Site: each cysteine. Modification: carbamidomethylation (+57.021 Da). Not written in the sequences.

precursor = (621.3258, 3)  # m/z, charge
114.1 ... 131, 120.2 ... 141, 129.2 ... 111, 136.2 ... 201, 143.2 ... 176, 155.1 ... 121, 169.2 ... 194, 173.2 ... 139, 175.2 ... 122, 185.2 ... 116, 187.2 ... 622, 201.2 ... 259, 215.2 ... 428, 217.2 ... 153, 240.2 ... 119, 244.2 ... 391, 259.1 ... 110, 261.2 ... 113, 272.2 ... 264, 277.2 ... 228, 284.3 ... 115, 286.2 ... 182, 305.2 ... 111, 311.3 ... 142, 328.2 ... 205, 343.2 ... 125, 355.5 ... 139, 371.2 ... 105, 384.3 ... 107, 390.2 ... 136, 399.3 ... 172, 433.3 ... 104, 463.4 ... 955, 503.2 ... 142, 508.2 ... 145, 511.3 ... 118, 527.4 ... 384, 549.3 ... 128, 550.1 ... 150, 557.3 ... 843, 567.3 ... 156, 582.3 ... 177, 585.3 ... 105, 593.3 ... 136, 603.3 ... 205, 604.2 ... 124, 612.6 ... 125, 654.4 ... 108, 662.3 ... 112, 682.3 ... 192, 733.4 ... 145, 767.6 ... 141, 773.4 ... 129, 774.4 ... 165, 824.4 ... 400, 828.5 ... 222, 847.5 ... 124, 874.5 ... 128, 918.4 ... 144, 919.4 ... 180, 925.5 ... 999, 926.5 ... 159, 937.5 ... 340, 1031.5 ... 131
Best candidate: AEAAPAAAGGGIPGMLPWPK
Confidence in the match: 0.99
Error: -0.0 ppm
Cleavages seen: 11 of 19
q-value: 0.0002
Residues the ladder does not order: A1-E2, P5-A6, A8-G10, G14-L16, P17-W18, P19-K20
Annotated peaks:
mz,ion
244.2,y2
527.4,y4
828.5,y7
925.5,y8
463.4,y8^2+
201.2,b2
272.2,b3
343.2,b4
511.3,b6
582.3,b7
384.3,b10^2+
824.4,b11
937.5,b12
173.2,a2
682.3,a9
926.5,y8 M+1

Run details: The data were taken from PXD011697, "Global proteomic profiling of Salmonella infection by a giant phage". Digestion was done with trypsin. Analysis was carried out on Orbitrap Fusion Lumos. Fragment masses are of low resolution, good to about 0.5 m/z.